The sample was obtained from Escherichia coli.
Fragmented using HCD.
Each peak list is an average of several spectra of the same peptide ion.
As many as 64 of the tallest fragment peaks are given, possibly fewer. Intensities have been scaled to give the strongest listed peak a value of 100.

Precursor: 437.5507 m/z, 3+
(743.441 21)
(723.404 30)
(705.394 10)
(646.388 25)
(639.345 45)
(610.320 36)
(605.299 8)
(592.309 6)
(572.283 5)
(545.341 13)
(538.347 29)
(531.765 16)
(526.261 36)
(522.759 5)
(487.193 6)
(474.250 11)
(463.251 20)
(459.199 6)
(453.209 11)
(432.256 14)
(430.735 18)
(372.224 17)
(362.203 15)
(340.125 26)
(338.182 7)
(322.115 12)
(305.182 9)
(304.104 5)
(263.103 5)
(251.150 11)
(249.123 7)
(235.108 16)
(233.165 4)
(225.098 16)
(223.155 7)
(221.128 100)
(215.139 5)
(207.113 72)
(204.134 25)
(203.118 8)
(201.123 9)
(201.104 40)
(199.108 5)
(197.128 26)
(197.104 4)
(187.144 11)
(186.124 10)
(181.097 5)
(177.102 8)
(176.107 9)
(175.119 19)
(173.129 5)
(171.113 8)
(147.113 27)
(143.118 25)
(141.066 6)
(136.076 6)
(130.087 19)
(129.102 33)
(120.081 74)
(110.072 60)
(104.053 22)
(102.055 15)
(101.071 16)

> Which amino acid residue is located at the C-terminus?
Lysine (K).

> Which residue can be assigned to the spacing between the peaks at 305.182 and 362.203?
They sit 57.021 apart, and that matches glycine (G) (residue mass 57.021).

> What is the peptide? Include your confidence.
TFDSHLFTGTGK (confident, 99%)

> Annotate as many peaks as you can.
y1 +K (147.113); y2 +G (204.134); y3 +T (305.182); y4 +G (362.203); y5 +T (463.251); y6 +F (610.320); y7 +L (723.404); y8²⁺ +H (430.735); y9²⁺ +S (474.250); y10²⁺ +D (531.765); y11²⁺ +F (605.299); b2 +TF (249.123); y1-H2O (129.102); y1-NH3 (130.087); y2-H2O (186.124); y6-H2O (592.309); y7-H2O (705.394); y10-H2O²⁺ (522.759); a2 (221.128); internal SH-CO (197.104); internal HL-CO (223.155); internal SH (225.098); internal FD-CO (235.108); internal HL (251.150); internal FD (263.103); internal DSH-H2O (322.115); internal SHL (338.182); internal DSH (340.125); internal DSHL (453.209); internal FDSH (487.193); H immonium (110.072); F immonium (120.081)

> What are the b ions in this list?
b2.

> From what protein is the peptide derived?
Thiazole synthase (thiG, P30139), residues 8 to 19.